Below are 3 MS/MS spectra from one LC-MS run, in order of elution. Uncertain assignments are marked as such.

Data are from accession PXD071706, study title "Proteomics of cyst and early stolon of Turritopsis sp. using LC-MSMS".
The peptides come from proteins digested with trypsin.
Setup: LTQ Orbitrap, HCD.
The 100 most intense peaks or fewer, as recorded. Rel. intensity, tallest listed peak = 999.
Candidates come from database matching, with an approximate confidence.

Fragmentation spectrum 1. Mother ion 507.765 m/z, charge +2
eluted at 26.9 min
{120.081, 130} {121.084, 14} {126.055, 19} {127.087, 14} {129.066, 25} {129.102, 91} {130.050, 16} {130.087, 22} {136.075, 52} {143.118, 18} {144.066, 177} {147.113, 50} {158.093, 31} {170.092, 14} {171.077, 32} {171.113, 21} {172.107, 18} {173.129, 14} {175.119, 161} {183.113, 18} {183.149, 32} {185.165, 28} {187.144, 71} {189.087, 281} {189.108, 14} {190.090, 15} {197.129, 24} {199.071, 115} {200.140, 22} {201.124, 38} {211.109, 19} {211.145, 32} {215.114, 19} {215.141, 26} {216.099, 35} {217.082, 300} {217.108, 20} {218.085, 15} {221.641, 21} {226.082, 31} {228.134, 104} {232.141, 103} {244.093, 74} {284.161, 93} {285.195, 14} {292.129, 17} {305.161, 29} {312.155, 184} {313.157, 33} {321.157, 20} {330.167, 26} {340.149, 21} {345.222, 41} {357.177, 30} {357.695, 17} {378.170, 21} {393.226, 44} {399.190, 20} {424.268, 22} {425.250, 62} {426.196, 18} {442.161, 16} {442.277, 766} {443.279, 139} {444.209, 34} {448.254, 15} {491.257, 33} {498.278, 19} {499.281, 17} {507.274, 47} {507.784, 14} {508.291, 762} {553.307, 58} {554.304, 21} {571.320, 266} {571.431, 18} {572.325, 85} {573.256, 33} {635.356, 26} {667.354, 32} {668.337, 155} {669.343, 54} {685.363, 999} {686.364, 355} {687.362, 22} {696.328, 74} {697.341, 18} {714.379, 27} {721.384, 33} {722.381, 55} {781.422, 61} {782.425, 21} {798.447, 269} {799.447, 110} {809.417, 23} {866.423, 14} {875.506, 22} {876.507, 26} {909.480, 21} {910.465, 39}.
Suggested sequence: no peptide assigned

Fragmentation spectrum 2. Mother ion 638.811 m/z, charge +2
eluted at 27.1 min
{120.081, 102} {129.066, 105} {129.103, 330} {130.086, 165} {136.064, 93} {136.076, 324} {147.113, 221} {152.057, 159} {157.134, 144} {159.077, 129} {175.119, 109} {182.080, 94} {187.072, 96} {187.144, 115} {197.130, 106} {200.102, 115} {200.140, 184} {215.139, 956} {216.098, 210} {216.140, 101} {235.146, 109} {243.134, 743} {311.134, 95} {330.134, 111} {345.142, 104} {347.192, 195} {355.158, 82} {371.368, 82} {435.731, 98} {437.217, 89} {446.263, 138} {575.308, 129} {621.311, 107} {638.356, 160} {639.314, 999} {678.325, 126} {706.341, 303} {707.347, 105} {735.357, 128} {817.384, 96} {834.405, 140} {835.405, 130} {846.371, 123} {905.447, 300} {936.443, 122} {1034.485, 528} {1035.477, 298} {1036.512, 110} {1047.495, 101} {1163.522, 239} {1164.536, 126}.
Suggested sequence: unidentified

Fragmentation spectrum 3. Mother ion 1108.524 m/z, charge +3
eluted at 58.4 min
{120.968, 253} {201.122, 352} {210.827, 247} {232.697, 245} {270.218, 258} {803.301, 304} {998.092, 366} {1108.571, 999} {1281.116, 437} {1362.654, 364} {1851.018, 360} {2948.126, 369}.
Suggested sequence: TVEMSVDRSSFDEVM[Oxidation]VPC[Carbamidomethyl]YNPMEFIPVK isolated at M+1 (speculative); alternatively TVEMSVDRSSFDEVMVPC[Carbamidomethyl]YNPM[Oxidation]EFIPVK isolated at M+1 (speculative); alternatively TVEM[Oxidation]SVDRSSFDEVMVPC[Carbamidomethyl]YNPMEFIPVK isolated at M+1 (speculative)
The fragments leave the site open.
Peak labels (top candidate):
b2 201.122
y21 2+ 1281.116